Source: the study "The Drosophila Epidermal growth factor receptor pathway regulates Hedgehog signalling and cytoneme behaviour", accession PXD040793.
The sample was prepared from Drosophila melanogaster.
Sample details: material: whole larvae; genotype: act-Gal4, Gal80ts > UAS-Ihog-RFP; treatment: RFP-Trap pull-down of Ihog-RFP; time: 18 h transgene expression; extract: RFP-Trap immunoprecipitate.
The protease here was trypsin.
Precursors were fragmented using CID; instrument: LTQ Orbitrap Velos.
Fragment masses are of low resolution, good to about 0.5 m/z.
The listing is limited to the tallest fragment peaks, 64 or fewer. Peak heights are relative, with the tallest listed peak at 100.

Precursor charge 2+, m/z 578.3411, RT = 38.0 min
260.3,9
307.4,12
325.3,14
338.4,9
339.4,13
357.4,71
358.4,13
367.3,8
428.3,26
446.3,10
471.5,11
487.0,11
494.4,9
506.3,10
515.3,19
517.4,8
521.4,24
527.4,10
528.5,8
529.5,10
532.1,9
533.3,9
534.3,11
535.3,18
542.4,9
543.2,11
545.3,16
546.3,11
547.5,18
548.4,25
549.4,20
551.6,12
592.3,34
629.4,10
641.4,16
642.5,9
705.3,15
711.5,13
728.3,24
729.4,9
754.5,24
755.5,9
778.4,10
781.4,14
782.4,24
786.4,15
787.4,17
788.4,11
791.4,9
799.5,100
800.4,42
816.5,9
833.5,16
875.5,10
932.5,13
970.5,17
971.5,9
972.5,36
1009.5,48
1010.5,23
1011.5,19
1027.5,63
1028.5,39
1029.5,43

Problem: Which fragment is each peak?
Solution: y2 (260.3) | y3 (357.4) | y4 (428.3) | y5 (527.4) | y6 (641.4) | y7 (754.5) | y9 (970.5) | y10 (1027.5) | b5 (515.3) | b6 (629.4) | b7 (728.3) | b8 (799.5) | b10 (1009.5) | b8-H2O (781.4) | b8-NH3 (782.4) | y3 isotope (358.4) | b7 isotope (729.4) | y7 isotope (755.5) | b8 isotope (800.4) | y9 isotope (971.5) | b10 isotope (1010.5) | y10 isotope (1028.5)

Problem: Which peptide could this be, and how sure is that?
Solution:
1. KGSELNVAPLK (99%)

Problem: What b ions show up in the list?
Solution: b5, b6, b7, b8 and b10.

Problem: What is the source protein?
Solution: Carbonic anhydrase (CAH1, Q9V396), residues 40 to 50.

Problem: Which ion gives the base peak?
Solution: m/z 799.5 is assigned as b8, that is, the first 8 residues (KGSELNVA), charge 1+.